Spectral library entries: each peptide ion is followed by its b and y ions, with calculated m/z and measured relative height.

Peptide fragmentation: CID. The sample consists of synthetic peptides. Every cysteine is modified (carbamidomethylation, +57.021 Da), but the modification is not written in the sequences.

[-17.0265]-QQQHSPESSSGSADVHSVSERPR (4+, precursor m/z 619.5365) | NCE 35
240.098|4 = b2
296.627|1 = b5^2
322.677|2 = y5^2
345.154|3 = b6^2
356.197|2 = y9^3
368.156|3 = b3
394.539|2 = y10^3
409.675|22 = b7^2
415.728|1 = y7^2
418.218|2 = y11^3
428.273|1 = y3
447.229|4 = y12^3
453.191|15 = b8^2
466.236|5 = y13^3
484.257|6 = y8^2
495.246|16 = y14^3
496.707|1 = b9^2
505.215|4 = b4
524.257|15 = y15^3
533.791|12 = y9^2
540.223|1 = b10^2
553.268|8 = y16^3
557.315|1 = y4
591.305|11 = y10^2
592.247|18 = b5
611.266|100 = b18^3
612.250|1 = b12^2
626.823|7 = y11^2
628.633|4 = y18^3
657.644|3 = y19^3
670.339|27 = y12^2
689.300|3 = b6
698.850|90 = y13^2
703.330|2 = y20^3
735.325|1 = b21^3
742.366|58 = y14^2
743.416|15 = y6
767.676|11 = b22^3
785.882|26 = y15^2
818.343|22 = b7
829.398|25 = y16^2
830.448|6 = y7
893.919|2 = y17^2
905.375|8 = b8
992.407|3 = b9

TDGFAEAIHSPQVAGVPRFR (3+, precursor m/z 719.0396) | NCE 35
217.082|2 = b2
274.103|5 = b3
288.174|2 = y4^2
421.172|3 = b4
451.272|2 = y8^2
492.209|4 = b5
563.828|14 = y10^2
575.341|7 = y4
607.344|31 = y11^2
621.251|2 = b6
627.791|8 = b12^2
674.410|10 = y5
675.873|100 = y12^2
677.325|18 = b13^2
692.289|6 = b7
712.844|11 = b14^2
731.431|2 = y6
732.415|39 = y13^2
767.934|64 = y14^2
802.468|2 = y7
805.373|6 = b8
832.455|44 = y15^2
867.974|59 = y16^2
901.537|1 = y8
917.466|2 = b18^2
941.508|7 = y17^2
942.432|12 = b9
970.018|21 = y18^2
991.000|2 = b19^2
1027.532|5 = y19^2
1029.464|3 = b10

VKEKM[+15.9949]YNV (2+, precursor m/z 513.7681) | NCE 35
228.171|8 = b2
232.129|4 = y2
357.213|7 = b3
395.193|4 = y3
398.207|3 = b6^2
400.186|4 = y6^2
455.229|75 = b7^2
464.234|100 = y7^2
485.308|13 = b4
632.344|3 = b5
670.323|9 = y5
795.407|9 = b6
799.365|36 = y6
909.450|3 = b7
927.460|3 = y7

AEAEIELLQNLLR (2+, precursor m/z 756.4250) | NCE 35
272.124|4 = b3
288.203|23 = y2
401.167|19 = b4
514.251|14 = b5
515.330|62 = y4
556.345|4 = y9^2
620.867|2 = y10^2
643.293|100 = b6
656.385|9 = y11^2
720.906|2 = y12^2
869.557|96 = y7
997.520|33 = b9
998.599|66 = y8
1111.563|28 = b10
1224.647|42 = b11
1240.726|3 = y10
1311.763|2 = y11
1337.731|62 = b12

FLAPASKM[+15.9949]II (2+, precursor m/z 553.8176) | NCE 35
245.186|4 = y2
261.160|45 = b2
332.197|38 = b3
358.211|1 = b7^2
388.223|24 = y7^2
392.221|2 = y3
423.741|44 = y8^2
431.728|13 = b8^2
488.270|75 = b9^2
500.287|3 = b5
520.316|2 = y4
587.319|4 = b6
607.348|4 = y5
678.385|3 = y6
715.414|7 = b7
775.438|100 = y7
846.475|39 = y8
862.449|16 = b8
975.533|10 = b9

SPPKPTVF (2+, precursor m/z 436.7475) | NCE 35
166.086|25 = y1
185.092|29 = b2
265.155|3 = y2
282.145|2 = b3
344.705|29 = y6^2
354.208|11 = b7^2
393.231|9 = y7^2
410.240|3 = b4
463.255|4 = y4
591.350|5 = y5
608.340|3 = b6
688.403|100 = y6
707.409|40 = b7